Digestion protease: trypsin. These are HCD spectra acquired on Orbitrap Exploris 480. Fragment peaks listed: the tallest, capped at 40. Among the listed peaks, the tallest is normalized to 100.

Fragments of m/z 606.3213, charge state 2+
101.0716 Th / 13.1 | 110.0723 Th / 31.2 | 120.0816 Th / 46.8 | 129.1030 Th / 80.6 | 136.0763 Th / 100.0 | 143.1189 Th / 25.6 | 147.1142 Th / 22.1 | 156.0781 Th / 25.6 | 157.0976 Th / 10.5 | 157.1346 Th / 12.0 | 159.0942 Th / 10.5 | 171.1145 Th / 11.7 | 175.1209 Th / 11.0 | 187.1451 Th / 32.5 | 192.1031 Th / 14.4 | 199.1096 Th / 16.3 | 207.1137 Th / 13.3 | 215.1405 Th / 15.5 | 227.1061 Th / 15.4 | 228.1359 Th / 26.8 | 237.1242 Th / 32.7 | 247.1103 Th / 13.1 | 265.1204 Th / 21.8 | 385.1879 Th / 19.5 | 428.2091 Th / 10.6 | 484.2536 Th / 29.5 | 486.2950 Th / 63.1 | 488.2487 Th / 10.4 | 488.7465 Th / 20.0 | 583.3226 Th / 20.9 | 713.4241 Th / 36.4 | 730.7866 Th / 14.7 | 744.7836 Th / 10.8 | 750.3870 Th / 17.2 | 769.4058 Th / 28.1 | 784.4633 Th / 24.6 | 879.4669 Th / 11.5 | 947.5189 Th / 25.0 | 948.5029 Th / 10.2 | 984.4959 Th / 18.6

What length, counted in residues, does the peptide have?
11 residues.

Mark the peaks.
mz,ion
147.11,y1 +K
486.30,y4 +PIE
713.42,y7 +GGI
784.46,y8 +A
947.52,y9 +Y
265.12,b2 +YT
129.10,y1-H2O
247.11,b2-H2O
237.12,a2
228.14,internal-GGI
136.08,Imm-Y

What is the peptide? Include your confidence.
YTYAGGIPIEK
Assignment confidence: firm

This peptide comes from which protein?
Malate dehydrogenase (mdh, A0A1M4TXU3, Desulfofundulus australicus), residues 186 to 196 (other genes whose proteins hold it: 2).

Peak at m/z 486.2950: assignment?
Peak at m/z 486.2950, assigned y4: the last 4 residues (PIEK), charge 1+.

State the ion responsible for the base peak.
The identity of the m/z 136.0763 peak is Imm-Y: the immonium ion of tyrosine.

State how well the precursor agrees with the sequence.
The error is +3.8 ppm, given a calculated m/z of 606.3190.